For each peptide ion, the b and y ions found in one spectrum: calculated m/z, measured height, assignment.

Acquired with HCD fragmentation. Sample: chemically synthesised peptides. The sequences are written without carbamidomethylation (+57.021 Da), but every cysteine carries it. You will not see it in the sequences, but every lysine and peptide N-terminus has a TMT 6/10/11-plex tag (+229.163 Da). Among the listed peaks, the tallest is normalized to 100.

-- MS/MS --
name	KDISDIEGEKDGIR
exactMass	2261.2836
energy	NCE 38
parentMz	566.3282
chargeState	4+
Ion m/z	I(rel)	annotation
175.119	43	y1
288.203	4	y2
294.218	8	b1^2
345.224	99	y3
351.731	95	b2^2
408.273	11	b3^2
409.258	9	y5^2
451.789	6	b4^2
460.251	2	y4
502.290	21	y7^2
509.303	100	b5^2
565.845	33	b6^2
601.687	7	b10^3
623.354	34	y9^2
630.366	16	b7^2
640.029	63	b11^3
658.877	6	b8^2
659.037	27	b12^3
680.867	5	y10^2
696.731	17	b13^3
723.398	5	b9^2
724.383	12	y11^2
780.925	13	y12^2
815.539	1	b3
838.439	4	y13^2
1003.573	1	y7
1017.598	3	b5
1132.616	1	y8

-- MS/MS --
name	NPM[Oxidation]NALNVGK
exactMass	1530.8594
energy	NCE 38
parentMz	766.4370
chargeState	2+
Ion m/z	I(rel)	annotation
344.213	100	b1
376.276	18	y1
433.297	49	y2
441.266	7	b2
532.366	19	y3
588.301	2	b3
594.834	1	y9^2
646.409	25	y4
702.344	2	b4
759.493	13	y5
773.381	3	b5
830.530	9	y6
886.465	2	b6
944.573	7	y7
1000.508	3	b7
1188.661	2	y9

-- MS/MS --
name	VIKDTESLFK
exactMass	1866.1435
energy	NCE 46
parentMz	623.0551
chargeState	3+
Ion m/z	I(rel)	annotation
329.239	100	b1
376.276	62	y1
400.294	7	b3^2
442.323	42	b2
457.807	66	b4^2
508.331	9	b5^2
523.344	53	y2
572.853	33	b6^2
616.369	23	b7^2
636.428	15	y3
672.911	3	b8^2
713.421	3	y8^2
723.460	26	y4
769.963	4	y9^2
799.581	3	b3
852.503	9	y5
914.608	11	b4
953.551	14	y6
1068.578	7	y7
1144.698	8	b6
1231.730	5	b7

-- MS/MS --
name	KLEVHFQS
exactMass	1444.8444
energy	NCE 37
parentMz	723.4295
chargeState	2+
Ion m/z	I(rel)	annotation
234.108	3	y2
381.177	2	y3
464.815	47	b4^2
518.236	9	y4
533.345	100	b5^2
587.428	16	b1
606.879	17	b6^2
617.304	2	y5
670.908	9	b7^2
700.512	7	b2
829.555	40	b3
928.623	22	b4
1065.682	4	b5

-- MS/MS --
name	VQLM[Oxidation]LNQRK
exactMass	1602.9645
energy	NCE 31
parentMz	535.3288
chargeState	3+
Ion m/z	I(rel)	annotation
266.692	10	y2^2
329.239	63	b1
330.721	19	y3^2
376.276	100	y1
387.743	10	y4^2
444.285	24	y5^2
457.297	53	b2
517.803	4	y6^2
570.381	74	b3
574.345	19	y7^2
614.855	16	b8^2
638.374	66	y8^2
717.417	61	b4
830.501	19	b5
944.544	10	b6

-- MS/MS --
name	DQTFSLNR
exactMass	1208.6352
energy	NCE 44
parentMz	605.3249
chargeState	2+
Ion m/z	I(rel)	annotation
175.119	100	y1
289.162	14	y2
345.197	77	b1
402.246	9	y3
473.256	53	b2
489.278	12	y4
574.303	70	b3
636.346	10	y5
721.372	27	b4
737.394	8	y6
808.404	25	b5
865.453	25	y7
921.488	2	b6